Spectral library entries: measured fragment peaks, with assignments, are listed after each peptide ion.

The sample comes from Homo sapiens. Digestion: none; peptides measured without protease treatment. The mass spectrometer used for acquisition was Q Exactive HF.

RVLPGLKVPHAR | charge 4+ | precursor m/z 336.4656
102.05	44
102.09	55
110.07	200 <Imm-H>
112.09	65 <Imm-R-NH3>
120.08	370 <b2-NH3 2+>
123.12	123
129.09	68
129.10	999
130.09	49
133.98	59
136.08	278
143.09	46
143.12	127
144.08	68
146.08	436
147.11	77
149.02	47
155.08	106 <int. PG>
157.11	85 <y1-H2O>
165.05	54
174.08	106
175.12	104 <y1>
182.08	70
202.11	67
207.72	47
214.14	94
215.15	51
223.06	44
228.18	208 <a2>
228.93	80
234.18	53
235.12	44 <int. PH>
240.64	102 <y4 2+>
242.19	66 <int. LK>
246.15	130 <y2>
256.18	527 <b2>
257.98	43
263.96	44
273.06	45
289.92	45
300.89	54
317.86	65
318.12	59
318.15	74
318.86	67
318.95	104
325.53	59 <y9 3+>
325.87	50
329.02	49
341.26	204 <a3>
354.22	65 <y6 2+>
369.26	404 <b3>
398.27	71 <int. GLKV>
439.27	62 <y8 2+>
455.64	44
477.32	52
480.27	618 <y4>
487.80	59 <y9 2+>
488.29	94
523.33	64 <b5>
579.33	176 <y5>
707.43	92 <y6>
971.47	51
1313.85	46
Confidence in the match: 99%

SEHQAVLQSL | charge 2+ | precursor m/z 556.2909
84.04	238 <Imm-E-H2O>
84.08	90
86.10	999 <Imm-L/I>
87.06	25
101.07	282 <Imm-Q>
102.05	94 <Imm-E>
110.07	152 <Imm-H>
120.08	67
129.10	65
131.12	72
132.10	409 <y1>
136.08	33
145.10	32
159.11	42
171.08	41
173.09	27
173.13	244
185.16	23
189.09	30 <a2>
197.13	25
198.09	57 <int. QS-H2O>
199.07	47 <b2-H2O>
201.12	127 <y2-H2O>
216.10	26 <int. QS>
217.08	23 <b2>
219.11	42
219.13	616 <y2>
225.12	37
242.15	186 <int. LQ>
266.12	68 <int. HQ>
266.15	38
284.16	49
304.14	26
311.17	34
312.16	97
326.65	27 <b6 2+>
329.18	156 <y3-H2O>
330.16	30 <y3-NH3>
336.13	24 <b3-H2O>
347.19	56 <y3>
354.14	62 <b3>
369.20	34
383.20	35 <b7 2+>
436.23	61 <int. HQAV>
482.20	126 <b4>
491.69	31
492.20	34
525.24	43 <a5>
535.23	32 <b5-H2O>
549.31	37
553.24	322 <b5>
616.28	25
624.31	91 <a6>
634.29	53 <b6-H2O>
635.28	29 <b6-NH3>
652.30	583 <b6>
677.37	25
737.39	38 <a7>
765.39	244 <b7>
782.42	32
893.44	106 <b8>
962.46	28 <b9-H2O>
980.47	24 <b9>
1078.43	25
Confidence in the match: 99%

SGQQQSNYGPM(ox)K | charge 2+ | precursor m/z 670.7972
99.91	164
101.07	610 <Imm-Q>
129.07	147
145.06	263 <b2>
167.05	361
240.10	258
273.12	353 <b3>
310.45	172
356.07	212
357.07	218
359.03	469
360.03	797
361.02	999
384.15	193 <b4-NH3>
401.17	162 <b4>
432.09	203
448.22	295 <y4>
611.28	219 <y5>
812.36	228 <y7>
940.41	258 <y8>
Confidence in the match: 98%